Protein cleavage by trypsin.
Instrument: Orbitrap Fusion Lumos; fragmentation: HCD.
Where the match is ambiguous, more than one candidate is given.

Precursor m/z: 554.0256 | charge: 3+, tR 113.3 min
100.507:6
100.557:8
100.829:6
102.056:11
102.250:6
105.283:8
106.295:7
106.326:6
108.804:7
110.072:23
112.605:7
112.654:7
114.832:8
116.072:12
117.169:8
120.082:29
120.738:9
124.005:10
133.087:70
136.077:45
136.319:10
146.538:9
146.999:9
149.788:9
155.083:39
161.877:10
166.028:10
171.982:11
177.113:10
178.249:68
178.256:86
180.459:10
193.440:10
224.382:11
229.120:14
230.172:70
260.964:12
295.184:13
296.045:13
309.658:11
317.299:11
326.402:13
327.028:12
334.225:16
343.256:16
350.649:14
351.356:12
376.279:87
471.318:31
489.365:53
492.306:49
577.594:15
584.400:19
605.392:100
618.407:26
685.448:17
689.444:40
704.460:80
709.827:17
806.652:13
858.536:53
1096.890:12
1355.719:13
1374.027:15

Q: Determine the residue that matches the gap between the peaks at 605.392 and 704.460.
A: The step is 99.068; valine (V) has residue mass 99.068 and matches it.

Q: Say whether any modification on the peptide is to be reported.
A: Yes, the peptide is modified: a TMT 6/10/11-plex tag on the N-terminus and a TMT 6/10/11-plex tag on K11.

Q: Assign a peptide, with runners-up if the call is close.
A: [TMT6plex]-YVLVPGIAELK[TMT6plex] (almost certain)

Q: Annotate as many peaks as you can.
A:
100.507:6 ?
100.557:8 ?
100.829:6 ?
102.056:11 immonium E
102.250:6 ?
105.283:8 ?
106.295:7 ?
106.326:6 ?
108.804:7 ?
110.072:23 ?
112.605:7 ?
112.654:7 ?
114.832:8 ?
116.072:12 ?
117.169:8 ?
120.082:29 ?
120.738:9 ?
124.005:10 ?
133.087:70 ?
136.077:45 immonium Y
136.319:10 ?
146.538:9 ?
146.999:9 ?
149.788:9 ?
155.083:39 ?
161.877:10 ?
166.028:10 ?
171.982:11 ?
177.113:10 ?
178.249:68 ?
178.256:86 ?
180.459:10 ?
193.440:10 ?
224.382:11 ?
229.120:14 ?
230.172:70 intact tag
260.964:12 ?
295.184:13 ?
296.045:13 ?
309.658:11 ?
317.299:11 ?
326.402:13 ?
327.028:12 ?
334.225:16 ?
343.256:16 ?
350.649:14 ?
351.356:12 ?
376.279:87 y1
471.318:31 ?
489.365:53 y2
492.306:49 b2
577.594:15 ?
584.400:19 ?
605.392:100 b3
618.407:26 y3
685.448:17 ?
689.444:40 y4
704.460:80 b4
709.827:17 ?
806.652:13 ?
858.536:53 b6
1096.890:12 ?
1355.719:13 ?
1374.027:15 ?

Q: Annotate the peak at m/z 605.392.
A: That's b3 at m/z 605.392, in other words the first 3 residues (YVL), charge 1+.

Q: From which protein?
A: REase associating with pPIWI RE domain-containing protein (Dhaf_0645, B8FVS4), residues 234 to 244.

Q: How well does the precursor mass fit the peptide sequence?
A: Calculated m/z: 554.0198; error: +10.4 ppm.